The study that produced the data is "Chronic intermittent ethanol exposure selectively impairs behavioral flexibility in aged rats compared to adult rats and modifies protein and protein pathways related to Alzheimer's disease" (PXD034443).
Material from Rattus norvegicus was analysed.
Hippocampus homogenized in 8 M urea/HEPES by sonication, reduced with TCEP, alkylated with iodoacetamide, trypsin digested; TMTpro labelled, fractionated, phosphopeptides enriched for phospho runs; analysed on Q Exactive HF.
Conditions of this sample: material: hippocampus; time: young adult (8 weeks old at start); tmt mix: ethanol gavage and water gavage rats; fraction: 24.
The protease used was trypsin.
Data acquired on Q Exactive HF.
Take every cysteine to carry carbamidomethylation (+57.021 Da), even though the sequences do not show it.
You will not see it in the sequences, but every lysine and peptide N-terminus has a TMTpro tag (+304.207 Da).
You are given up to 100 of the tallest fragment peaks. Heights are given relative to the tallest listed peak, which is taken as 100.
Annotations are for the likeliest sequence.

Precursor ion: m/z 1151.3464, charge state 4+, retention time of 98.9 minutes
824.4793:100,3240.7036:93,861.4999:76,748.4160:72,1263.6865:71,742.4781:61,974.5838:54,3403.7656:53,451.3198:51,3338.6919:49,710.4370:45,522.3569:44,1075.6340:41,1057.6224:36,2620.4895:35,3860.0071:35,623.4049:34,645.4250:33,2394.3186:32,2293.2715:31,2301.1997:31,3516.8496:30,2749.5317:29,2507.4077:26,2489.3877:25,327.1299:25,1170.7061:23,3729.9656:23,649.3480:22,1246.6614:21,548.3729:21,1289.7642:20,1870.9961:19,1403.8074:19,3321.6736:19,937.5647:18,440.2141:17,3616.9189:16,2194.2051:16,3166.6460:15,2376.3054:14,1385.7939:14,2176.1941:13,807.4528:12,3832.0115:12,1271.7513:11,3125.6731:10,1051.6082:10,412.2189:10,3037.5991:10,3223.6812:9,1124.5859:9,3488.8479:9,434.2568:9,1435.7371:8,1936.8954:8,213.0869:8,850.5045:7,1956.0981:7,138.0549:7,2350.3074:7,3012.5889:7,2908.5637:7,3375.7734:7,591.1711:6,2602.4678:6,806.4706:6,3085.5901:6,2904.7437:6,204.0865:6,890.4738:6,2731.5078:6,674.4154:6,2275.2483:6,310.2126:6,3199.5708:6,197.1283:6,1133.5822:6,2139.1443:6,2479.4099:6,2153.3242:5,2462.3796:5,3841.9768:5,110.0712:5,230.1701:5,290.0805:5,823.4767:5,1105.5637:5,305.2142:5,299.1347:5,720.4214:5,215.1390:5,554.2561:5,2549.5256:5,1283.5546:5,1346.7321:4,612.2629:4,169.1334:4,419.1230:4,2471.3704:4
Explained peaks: 451.3198 [y1]; 522.3569 [y2]; 623.4049 [y3]; 710.4370 [y4]; 824.4793 [y5]; 937.5647 [y6]; 1051.6082 [y7]; 1263.6865 [y9]; 1435.7371 [y11]; 3199.5708 [y26]; 434.2568 [b1]; 649.3480 [b3]; 748.4160 [b4]; 861.4999 [b5]; 974.5838 [b6]; 1075.6340 [b7]; 1289.7642 [b9]; 1403.8074 [b10]; 1956.0981 [b15]; 2194.2051 [b17]; 2293.2715 [b18]; 2394.3186 [b19]; 2507.4077 [b20]; 2620.4895 [b21]; 2749.5317 [b22]; 806.4706 [y5-H2O]; 807.4528 [y5-NH3]; 1246.6614 [y9-NH3]; 1057.6224 [b7-H2O]; 1170.7061 [b8-H2O]; 1271.7513 [b9-H2O]; 1385.7939 [b10-H2O]; 2176.1941 [b17-H2O]; 2275.2483 [b18-H2O]; 2376.3054 [b19-H2O]; 2489.3877 [b20-H2O]; 2602.4678 [b21-H2O]; 2731.5078 [b22-H2O]; 3321.6736 [b27-H2O]; 720.4214 [a4]; 2479.4099 [a20]; 169.1334 [internal-PV-CO]; 197.1283 [internal-PV]; 213.0869 [internal-DP]; 215.1390 [internal-LT]; 290.0805 [internal-EC]; 327.1299 [internal-PDN]; 412.2189 [internal-TNPV]; 419.1230 [internal-ECE]; 440.2141 [internal-NPVE]; 554.2561 [internal-PDNIN]; 110.0712 [imm H]; 305.2142 [intact tag]
Call: ESQVLLTLTNPVENLTHVTLLECEEGDPDNINSTAK
Estimated probability: 99%
Modified residues: only the fixed ones
Molecular formula: C185[13C]14H327N47[15N]4O70S
Calculated monoisotopic mass: 4601.3668 Da
Precursor error: -2.2 ppm
Explained intensity: 63%
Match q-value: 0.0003
Order not fixed by the main ion series: S2-Q3, L8-T9, P11-L15, T16-H17, C23-E25, G26-D27, P28-D29